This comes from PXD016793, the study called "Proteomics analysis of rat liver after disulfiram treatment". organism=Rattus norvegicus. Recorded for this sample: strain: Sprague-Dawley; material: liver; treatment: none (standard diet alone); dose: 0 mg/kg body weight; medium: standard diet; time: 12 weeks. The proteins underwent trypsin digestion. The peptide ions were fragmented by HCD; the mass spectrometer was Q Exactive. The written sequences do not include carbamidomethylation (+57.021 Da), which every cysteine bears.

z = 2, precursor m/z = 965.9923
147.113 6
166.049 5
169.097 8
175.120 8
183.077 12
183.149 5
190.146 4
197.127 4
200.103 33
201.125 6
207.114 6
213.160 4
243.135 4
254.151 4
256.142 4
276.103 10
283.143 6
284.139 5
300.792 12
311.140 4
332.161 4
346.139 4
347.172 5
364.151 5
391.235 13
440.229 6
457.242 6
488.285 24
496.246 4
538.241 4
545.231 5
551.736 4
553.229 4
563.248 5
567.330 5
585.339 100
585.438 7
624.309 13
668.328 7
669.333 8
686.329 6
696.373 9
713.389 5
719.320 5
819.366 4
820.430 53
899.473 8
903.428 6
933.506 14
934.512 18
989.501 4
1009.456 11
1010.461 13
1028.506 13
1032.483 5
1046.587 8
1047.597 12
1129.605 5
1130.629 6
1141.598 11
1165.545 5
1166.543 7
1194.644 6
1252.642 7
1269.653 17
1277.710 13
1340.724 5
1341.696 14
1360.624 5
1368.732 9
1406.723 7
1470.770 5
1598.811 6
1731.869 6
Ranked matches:
  AQFSEVQLEWQPPPFK (confidence 99%)
Modifications: none; Chemical formula: C92H131N21O25; Calculated mass: 1929.9625 Da; Precursor error: +3.9 ppm; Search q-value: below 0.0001; Protein's organism: Rattus norvegicus; Neutral mass: 1929.970 Da; Order not fixed by the main ion series: A1-Q2, S4-E5, P14-F15
Marked peaks: 147.113 is y1; 183.077 is b2-17; 200.103 is b2; 243.135 is int. LE; 346.139 is int. FSE-18; 347.172 is b3; 364.151 is int. FSE; 391.235 is y3; 488.285 is y4; 545.231 is b5-18; 563.248 is b5; 585.339 is y5; 696.373 is y6-17; 713.389 is y6; 899.473 is y7; 1028.506 is y8; 1032.483 is b9; 1141.598 is y9; 1252.642 is y10-17; 1269.653 is y10; 1368.732 is y11; 1731.869 is y14
Another precursor seems to contribute: LAM(ox)QEFM(ox)ILPVGASSFR (2+, m/z 964.99): 175.120 is y1; 332.161 is b3; 496.246 is y4; 624.309 is y6; 820.430 is y8